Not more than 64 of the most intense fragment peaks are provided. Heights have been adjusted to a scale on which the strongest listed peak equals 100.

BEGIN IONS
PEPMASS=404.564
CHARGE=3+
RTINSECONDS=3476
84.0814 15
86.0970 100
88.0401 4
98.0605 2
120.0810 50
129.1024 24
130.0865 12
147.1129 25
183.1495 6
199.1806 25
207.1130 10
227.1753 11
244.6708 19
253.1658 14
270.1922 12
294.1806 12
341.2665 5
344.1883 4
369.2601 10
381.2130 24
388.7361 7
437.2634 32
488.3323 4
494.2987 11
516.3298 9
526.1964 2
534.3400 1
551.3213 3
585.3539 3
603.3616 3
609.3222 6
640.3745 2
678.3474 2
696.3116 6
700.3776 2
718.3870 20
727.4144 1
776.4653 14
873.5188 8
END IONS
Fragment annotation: {"y1 +K": 147.11, "y2 +F": 294.18, "y3 +S": 381.21, "y4 +L": 494.30, "y5 +D": 609.32, "b2 +LR": 270.19, "b3 +V": 369.26, "b4 +F": 516.33, "b5 +S": 603.36, "b6 +D": 718.39, "y1-H2O": 129.10, "y1-NH3": 130.09, "y6-H2O": 678.35, "b2-NH3": 253.17, "b5-H2O": 585.35, "b6-H2O": 700.38, "a3": 341.27, "a4": 488.33, "immonium K-NH3": 84.08, "immonium L/I": 86.10, "immonium D": 88.04, "immonium F": 120.08}
Top hit: LRVFSDLSFK
Chance of being right: 0.99
Close rivals: n/a
Chemical formula: C57H90N14O15 | Explained intensity: 71% | Bond coverage: 8 of 9 | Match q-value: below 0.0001 | Residues whose order the peaks leave open: L1-R2

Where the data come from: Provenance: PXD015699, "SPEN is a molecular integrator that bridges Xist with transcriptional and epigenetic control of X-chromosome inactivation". The sample is from Mus musculus. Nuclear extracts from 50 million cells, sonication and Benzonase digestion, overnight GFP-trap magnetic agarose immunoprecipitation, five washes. Recorded for this sample: material: nuclear extract; extract: GFP-trap immunoprecipitate. Proteins were proteolysed with trypsin. The measurements used Q Exactive HF-X as the mass spectrometer and HCD for fragmentation.